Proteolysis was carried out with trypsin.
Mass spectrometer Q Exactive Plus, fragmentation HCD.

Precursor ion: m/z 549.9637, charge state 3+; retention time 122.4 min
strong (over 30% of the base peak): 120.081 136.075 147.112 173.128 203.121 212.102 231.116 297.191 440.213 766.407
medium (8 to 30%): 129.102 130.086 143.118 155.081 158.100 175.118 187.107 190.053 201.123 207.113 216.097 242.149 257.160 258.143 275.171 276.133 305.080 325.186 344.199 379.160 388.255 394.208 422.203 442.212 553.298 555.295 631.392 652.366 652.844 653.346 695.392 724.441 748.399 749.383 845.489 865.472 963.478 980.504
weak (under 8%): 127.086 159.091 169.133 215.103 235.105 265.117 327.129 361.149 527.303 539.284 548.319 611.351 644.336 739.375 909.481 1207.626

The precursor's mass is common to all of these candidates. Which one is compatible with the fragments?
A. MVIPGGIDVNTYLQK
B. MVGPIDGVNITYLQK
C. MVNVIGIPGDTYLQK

A
A count of matched b and y ions gives 12 for A, 5 for B and 5 for C.

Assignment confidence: 99%
Annotated peaks:
  127.086 internal PG-28
  129.102 y1-18
  130.086 y1-17
  136.075 imm Y
  147.112 y1
  155.081 internal PG
  187.107 internal DV-28
  203.121 a2
  212.102 internal PGG
  215.103 internal DV
  216.097 internal NT
  231.116 b2
  242.149 internal LQ
  257.160 y2-18
  258.143 y2-17
  265.117 internal TY
  275.171 y2
  325.186 internal IPGG
  344.199 b3
  361.149 internal NTY-18
  379.160 internal NTY
  388.255 y3
  440.213 internal PGGID
  527.303 a6
  539.284 internal PGGIDV
  555.295 b6
  644.336 y12-17^2+
  652.366 y5
  652.844 y12^2+
  653.346 y12^2+ isotope
  748.399 y6-18
  749.383 y6-17
  766.407 y6
  865.472 y7
  963.478 y8-17
  980.504 y8
  1207.626 y11